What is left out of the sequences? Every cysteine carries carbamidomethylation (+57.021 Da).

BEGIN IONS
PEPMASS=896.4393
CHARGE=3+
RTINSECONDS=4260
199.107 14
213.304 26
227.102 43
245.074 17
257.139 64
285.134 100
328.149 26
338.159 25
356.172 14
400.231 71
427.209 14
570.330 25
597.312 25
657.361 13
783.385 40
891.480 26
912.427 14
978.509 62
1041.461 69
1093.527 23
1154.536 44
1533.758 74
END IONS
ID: HFAAGIADEEIPETIDSPHSGLPAGR (0.99)
Chemical formula: C117H179N33O40; Precursor error: -1.0 ppm; Explained intensity: 97%; Bonds covered: 14 of 25; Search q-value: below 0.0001; Neutral mass: 2686.296 Da; Order not shown by the fragments: H1-F2, G5-I6, A7-D8, P12-I15, P18-H19, G21-L22, P23-R26
Labelled peaks: 400.23 -> y(4); 570.33 -> y(6); 657.36 -> y(7); 891.48 -> y(9); 978.51 -> y(10); 1093.53 -> y(11); 1533.76 -> y(15); 285.13 -> b(2); 356.17 -> b(3); 427.21 -> b(4); 597.31 -> b(6); 783.39 -> b(8); 912.43 -> b(9); 1041.46 -> b(10); 1154.54 -> b(11); 338.16 -> b(3)-H2O; 257.14 -> a(2); 199.11 -> internal PE-CO; 227.10 -> internal PE; 245.07 -> internal DE; 328.15 -> internal PET

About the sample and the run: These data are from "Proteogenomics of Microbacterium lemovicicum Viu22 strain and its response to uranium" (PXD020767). The analysed material came from Microbacterium sp. LEw-1055. Recorded for this sample: strain: Viu22. Digestion enzyme: trypsin. MS/MS acquired on Q Exactive HF.